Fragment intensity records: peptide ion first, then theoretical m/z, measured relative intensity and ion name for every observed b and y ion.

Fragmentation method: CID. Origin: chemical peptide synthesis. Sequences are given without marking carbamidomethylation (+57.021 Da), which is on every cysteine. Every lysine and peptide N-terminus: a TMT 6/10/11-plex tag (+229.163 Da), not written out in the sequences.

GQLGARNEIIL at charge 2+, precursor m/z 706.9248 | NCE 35
245.1860 2 y2
287.1917 2 b1
406.7506 5 b6++
414.7505 4 y7++
415.2502 9 b2
463.7721 10 b7++
499.8033 1 y9++
528.3343 72 b3
563.8326 2 y10++
584.8354 53 b9++
585.3558 46 b4
601.3555 1 y5
641.3774 100 b10++
656.3929 6 b5
757.4567 1 y6
812.4940 2 b6
828.4938 2 y7
885.5153 7 y8
998.5993 5 y9
1055.5795 6 b8
1126.6578 2 y10
1168.6636 7 b9

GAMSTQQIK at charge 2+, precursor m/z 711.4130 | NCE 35
287.1917 6 b1
358.2288 21 b2
376.2757 90 y1
489.2693 61 b3
532.8022 1 y7++
576.3013 37 b4
617.4184 30 y3
677.3490 17 b5
745.4769 17 y4
805.4075 29 b6
846.5247 46 y5
933.5566 100 y6
1046.5502 60 b8
1064.5972 35 y7
1135.6343 12 y8

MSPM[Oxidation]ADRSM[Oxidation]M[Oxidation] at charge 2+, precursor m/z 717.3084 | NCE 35
361.2107 40 b1
448.2427 40 b2
517.7516 20 b7++
556.2218 60 y4
634.7854 100 b9++
671.2487 40 y5
878.3950 100 b6
986.3740 40 y8
1073.4060 20 y9

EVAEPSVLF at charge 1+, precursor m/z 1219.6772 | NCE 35
359.2128 5 b1
458.2812 14 b2
529.3184 23 b3
562.3235 4 y5
658.3609 100 b4
755.4137 6 b5
842.4457 18 b6
861.4716 1 y8
941.5141 57 b7
1054.5981 81 b8

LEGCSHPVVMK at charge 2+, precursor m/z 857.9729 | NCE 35
343.2543 6 b1
376.2757 14 y1
457.2236 1 b6++
472.2969 16 b2
507.3162 26 y2
529.3184 5 b3
555.2842 3 b8++
604.8184 6 b9++
606.3846 23 y3
622.3281 3 y9++
670.3386 1 b10++
686.8494 5 y10++
689.3490 12 b4
705.4531 6 y4
776.3810 19 b5
802.5058 100 y5
913.4399 51 b6
939.5647 10 y6
1010.4927 2 b7
1026.5968 8 y7
1109.5610 12 b8
1186.6274 3 y8
1208.6295 16 b9
1243.6489 17 y9
1339.6700 9 b10
1372.6914 6 y10

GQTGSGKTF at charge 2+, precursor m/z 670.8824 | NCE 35
267.1339 2 y2
287.1917 16 b1
341.2103 2 y4++
384.7263 1 y5++
415.2502 36 b2
463.7609 3 y7++
516.2979 22 b3
527.7902 4 y8++
537.8190 83 b7++
573.3194 25 b4
588.3429 100 b8++
624.3918 18 y3
660.3514 15 b5
681.4133 14 y4
717.3729 9 b6
768.4453 14 y5
825.4668 41 y6
926.5145 53 y7
1054.5730 11 y8

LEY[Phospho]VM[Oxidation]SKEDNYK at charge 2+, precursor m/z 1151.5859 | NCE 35
343.2543 3 b1
376.2757 12 y1
472.2969 14 b2
539.3391 12 y2
653.3820 100 y3
703.3638 1 b7++
715.3265 7 b3
744.8921 2 y8++
767.8851 2 b8++
768.4089 19 y4
794.4263 3 y9++
814.3950 9 b4
825.3986 4 b9++
882.4200 3 b10++
897.4515 22 y5
915.9411 8 y10++
961.4304 9 b5
963.9517 7 b11++
980.4624 3 y11++
1048.4624 6 b6
1254.7095 8 y6
1341.7415 19 y7
1405.7202 5 b7
1488.7769 7 y8
1534.7628 11 b8
1587.8452 6 y9
1649.7898 57 b9
1763.8328 5 b10
1830.8749 4 y10
1926.8960 6 b11
1959.9175 1 y11

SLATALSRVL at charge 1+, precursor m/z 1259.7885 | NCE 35
430.2863 14 b2
474.3035 3 y4
501.3234 24 b3
587.3875 3 y5
602.3711 39 b4
658.4246 7 y6
673.4082 64 b5
759.4723 4 y7
786.4922 78 b6
830.5094 7 y8
873.5243 32 b7
943.5935 10 y9
1029.6254 100 b8
1128.6938 46 b9